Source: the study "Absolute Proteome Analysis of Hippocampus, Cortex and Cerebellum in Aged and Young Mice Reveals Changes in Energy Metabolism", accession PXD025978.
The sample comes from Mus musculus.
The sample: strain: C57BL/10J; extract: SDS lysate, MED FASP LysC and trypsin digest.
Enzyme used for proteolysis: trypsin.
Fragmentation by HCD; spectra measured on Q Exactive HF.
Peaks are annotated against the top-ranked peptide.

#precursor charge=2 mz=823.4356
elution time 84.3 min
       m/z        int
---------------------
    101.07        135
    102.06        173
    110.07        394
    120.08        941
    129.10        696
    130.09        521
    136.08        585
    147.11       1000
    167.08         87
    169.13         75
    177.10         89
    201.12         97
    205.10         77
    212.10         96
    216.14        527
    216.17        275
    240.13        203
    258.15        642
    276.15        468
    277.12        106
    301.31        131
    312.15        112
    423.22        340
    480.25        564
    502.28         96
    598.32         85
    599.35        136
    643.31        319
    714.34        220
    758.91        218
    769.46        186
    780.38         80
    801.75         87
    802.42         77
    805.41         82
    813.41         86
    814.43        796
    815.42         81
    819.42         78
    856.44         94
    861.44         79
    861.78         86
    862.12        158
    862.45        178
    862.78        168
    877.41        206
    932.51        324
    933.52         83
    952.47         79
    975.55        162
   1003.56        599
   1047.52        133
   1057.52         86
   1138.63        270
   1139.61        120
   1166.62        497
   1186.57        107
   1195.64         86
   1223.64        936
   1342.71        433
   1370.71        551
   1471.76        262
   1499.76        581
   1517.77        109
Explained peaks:
147.11	y1
276.15	y2
423.22	y3
480.25	y4
643.31	y5
714.34	y6
877.41	y7
1047.52	y9
758.91	y13 2+
599.35	b5
769.46	b7
1003.56	b9
502.28	b9 2+
1166.62	b10
1223.64	b11
1370.71	b12
1499.76	b13
129.10	y1-H2O
130.09	y1-NH3
258.15	y2-H2O
312.15	b3-H2O
102.06	a1
1138.63	a10
1195.64	a11
1342.71	a12
1471.76	a13
814.43	prec-H2O 2+
177.10	int GF-CO
201.12	int SL
205.10	int GF
277.12	int FE
120.08	F immonium
136.08	Y immonium
Potential peptides:
  ESLLRGIYAYGFEK: 99%
Calculated mass: 1644.8512 Da
Precursor error: +3.3 ppm
Matched intensity: 75%
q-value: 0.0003